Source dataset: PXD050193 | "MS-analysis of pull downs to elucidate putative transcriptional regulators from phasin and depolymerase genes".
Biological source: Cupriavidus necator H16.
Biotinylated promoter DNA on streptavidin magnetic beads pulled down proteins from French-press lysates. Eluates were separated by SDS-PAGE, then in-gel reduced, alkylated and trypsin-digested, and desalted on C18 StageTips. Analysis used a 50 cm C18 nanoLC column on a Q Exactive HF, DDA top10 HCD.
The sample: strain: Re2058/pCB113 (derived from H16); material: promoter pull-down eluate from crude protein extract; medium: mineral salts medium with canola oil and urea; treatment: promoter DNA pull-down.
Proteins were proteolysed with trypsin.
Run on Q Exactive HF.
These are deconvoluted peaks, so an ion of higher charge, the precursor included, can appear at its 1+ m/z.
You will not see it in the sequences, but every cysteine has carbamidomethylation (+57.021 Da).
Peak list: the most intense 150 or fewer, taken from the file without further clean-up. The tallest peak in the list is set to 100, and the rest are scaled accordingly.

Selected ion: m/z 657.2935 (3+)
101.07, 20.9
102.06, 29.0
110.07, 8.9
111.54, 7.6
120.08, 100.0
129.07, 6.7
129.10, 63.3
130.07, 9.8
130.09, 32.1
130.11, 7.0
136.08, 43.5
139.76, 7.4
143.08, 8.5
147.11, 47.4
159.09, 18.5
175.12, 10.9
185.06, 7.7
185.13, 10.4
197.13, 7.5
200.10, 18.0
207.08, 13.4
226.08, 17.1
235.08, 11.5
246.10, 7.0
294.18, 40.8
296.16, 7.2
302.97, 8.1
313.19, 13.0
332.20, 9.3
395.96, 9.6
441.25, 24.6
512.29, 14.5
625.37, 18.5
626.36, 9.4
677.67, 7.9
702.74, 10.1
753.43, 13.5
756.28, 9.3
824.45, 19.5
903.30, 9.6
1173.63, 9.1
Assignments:
  101.07 Q immonium
  102.06 E immonium
  120.08 F immonium
  129.10 y1-H2O
  130.09 y1-NH3
  130.11 y1-H2O 13C
  136.08 Y immonium
  147.11 y1
  200.10 int(AQ)
  207.08 a2
  235.08 b2
  294.18 y2
  313.19 y5++
  332.20 int(LAF)
  441.25 y3
  512.29 y4
  625.37 y5
  753.43 y6
  756.28 b6
  824.45 y7
Call: M(+15.99)SDKDYM(+15.99)NEAQLAFFK
How sure: 99%
Modifications: oxidation on M1 and oxidation on M7
Molecular formula: C86H128N20O29S2
Calculated mass: 1968.8598 Da
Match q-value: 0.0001
Neutral mass: 1968.859 Da
Stretches of unproven order: M1-S2, D3-Y6, M7-E9